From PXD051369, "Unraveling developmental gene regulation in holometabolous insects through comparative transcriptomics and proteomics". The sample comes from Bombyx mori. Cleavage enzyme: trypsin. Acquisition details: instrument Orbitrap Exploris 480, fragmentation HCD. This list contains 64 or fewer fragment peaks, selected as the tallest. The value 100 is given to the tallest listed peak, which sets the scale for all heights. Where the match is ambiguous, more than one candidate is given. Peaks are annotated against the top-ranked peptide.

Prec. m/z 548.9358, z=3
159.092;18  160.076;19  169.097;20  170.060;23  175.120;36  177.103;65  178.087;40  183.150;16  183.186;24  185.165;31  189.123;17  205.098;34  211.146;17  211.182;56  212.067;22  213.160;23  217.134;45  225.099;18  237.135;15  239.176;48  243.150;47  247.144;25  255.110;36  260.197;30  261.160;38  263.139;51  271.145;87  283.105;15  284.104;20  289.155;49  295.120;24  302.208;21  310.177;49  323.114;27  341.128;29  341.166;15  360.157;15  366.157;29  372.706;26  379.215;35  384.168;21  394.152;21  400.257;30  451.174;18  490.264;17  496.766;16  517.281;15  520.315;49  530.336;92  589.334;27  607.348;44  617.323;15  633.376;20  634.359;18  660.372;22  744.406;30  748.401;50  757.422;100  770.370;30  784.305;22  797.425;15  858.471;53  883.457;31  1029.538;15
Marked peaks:
* 310.177 = y(2) +YK
* 520.315 = y(4) +PL
* 607.348 = y(5) +S
* 744.406 = y(6) +H
* 372.706 = y(6)(2+)
* 1029.538 = y(9) +ADV
* 617.323 = y(11)(2+) +GF
* 341.128 = b(3) +GN(-17.03)W
* 589.334 = y(5)-18
* 323.114 = b(3)-18
* 394.152 = b(4)-18
* 451.174 = b(5)-18
* 784.305 = b(8)-18
* 159.092 = imm. W
ID: GN(-17.03)WAGFADVHSPLYK (0.40)
Precursor neutral mass: 1643.786 Da